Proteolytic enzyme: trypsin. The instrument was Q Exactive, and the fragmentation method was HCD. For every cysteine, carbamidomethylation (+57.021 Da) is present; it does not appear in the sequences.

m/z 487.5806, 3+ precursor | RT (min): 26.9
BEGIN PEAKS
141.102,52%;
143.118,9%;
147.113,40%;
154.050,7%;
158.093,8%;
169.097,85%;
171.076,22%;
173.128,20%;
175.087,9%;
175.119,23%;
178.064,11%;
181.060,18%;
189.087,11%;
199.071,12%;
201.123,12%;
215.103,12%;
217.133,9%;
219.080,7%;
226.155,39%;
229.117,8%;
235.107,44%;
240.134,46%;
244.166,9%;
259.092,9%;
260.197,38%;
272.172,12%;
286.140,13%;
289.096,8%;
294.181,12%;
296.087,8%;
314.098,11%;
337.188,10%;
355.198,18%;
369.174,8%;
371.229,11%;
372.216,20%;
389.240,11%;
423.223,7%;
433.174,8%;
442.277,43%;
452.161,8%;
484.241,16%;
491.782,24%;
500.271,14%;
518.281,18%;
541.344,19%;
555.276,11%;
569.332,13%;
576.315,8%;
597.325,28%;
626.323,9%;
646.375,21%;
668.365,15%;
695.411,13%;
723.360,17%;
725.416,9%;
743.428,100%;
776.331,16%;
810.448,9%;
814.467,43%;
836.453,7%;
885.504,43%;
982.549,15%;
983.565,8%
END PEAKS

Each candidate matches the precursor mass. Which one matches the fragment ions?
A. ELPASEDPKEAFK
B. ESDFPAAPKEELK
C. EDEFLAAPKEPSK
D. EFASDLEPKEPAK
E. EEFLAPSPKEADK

(B)

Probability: 0.99
Labelled peaks: y1 at 147.113 | a2 at 189.087 | b2-H2O at 199.071 | internal PAA at 240.134 | y2 at 260.197 | b3-H2O at 314.098 | internal PAAP at 337.188 | internal PKE at 355.198 | y3-H2O at 371.229 | y6++ at 372.216 | y3 at 389.240 | internal PKEE at 484.241 | y9++ at 491.782 | y4-H2O at 500.271 | y4 at 518.281 | internal PKEEL at 597.325 | y5 at 646.375 | y6-H2O at 725.416 | y6 at 743.428 | y7 at 814.467 | y8 at 885.504 | y9 at 982.549